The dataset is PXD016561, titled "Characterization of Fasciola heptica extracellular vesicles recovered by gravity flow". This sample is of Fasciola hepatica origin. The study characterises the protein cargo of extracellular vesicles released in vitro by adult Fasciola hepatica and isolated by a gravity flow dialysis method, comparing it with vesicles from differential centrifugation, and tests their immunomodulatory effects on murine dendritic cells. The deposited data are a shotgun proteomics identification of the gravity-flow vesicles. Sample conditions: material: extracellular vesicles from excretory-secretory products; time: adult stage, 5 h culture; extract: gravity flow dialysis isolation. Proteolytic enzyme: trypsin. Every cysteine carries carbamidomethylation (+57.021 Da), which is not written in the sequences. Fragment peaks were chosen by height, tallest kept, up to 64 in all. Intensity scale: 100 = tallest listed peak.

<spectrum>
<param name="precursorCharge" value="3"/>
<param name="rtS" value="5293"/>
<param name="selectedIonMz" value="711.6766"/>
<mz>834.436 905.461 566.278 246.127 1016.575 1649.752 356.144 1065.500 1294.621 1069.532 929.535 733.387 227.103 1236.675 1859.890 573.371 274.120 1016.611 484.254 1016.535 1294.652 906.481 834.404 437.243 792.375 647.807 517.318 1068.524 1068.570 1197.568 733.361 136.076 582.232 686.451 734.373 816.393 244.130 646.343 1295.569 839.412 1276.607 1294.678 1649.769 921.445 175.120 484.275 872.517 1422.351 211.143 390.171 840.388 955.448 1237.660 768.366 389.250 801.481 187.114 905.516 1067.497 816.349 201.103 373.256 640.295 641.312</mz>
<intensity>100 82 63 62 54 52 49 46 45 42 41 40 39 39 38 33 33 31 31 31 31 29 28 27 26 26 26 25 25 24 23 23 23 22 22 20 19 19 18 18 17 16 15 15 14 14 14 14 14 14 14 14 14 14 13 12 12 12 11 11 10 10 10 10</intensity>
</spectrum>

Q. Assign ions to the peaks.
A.
m/z 175.120: y1 +R
m/z 389.250: y3 +TL
m/z 517.318: y4 +Q
m/z 646.343: y5 +E
m/z 733.387: y6 +S
m/z 834.436: y7 +T
m/z 905.461: y8 +A
m/z 1068.524: y9 +Y
m/z 1197.568: y10 +E
m/z 1294.621: y11 +P
m/z 647.807: y11++
m/z 1649.769: y14 +PEE
m/z 1859.890: y16 +PL
m/z 274.120: b2 +CI
m/z 484.254: b4 +PL
m/z 839.412: b7 +PEE
m/z 1065.500: b9 +PE
m/z 1276.607: y11-H2O
m/z 816.393: y14-H2O++
m/z 921.445: y16-H2O++
m/z 246.127: a2
m/z 211.143: internal IP
m/z 227.103: internal PE
m/z 356.144: internal PEE
m/z 566.278: internal PLPEE
m/z 136.076: Imm-Y

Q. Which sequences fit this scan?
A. CIPLPEEPEYATSEQTLR (confidence 99%)
Likely interfering peptide: SVGYSGADISIVVR (2+), giving b3 244.130, y3 373.256, y5 573.371, y6 686.451, y7 801.481, y8 872.517, y9 929.535, y10 1016.575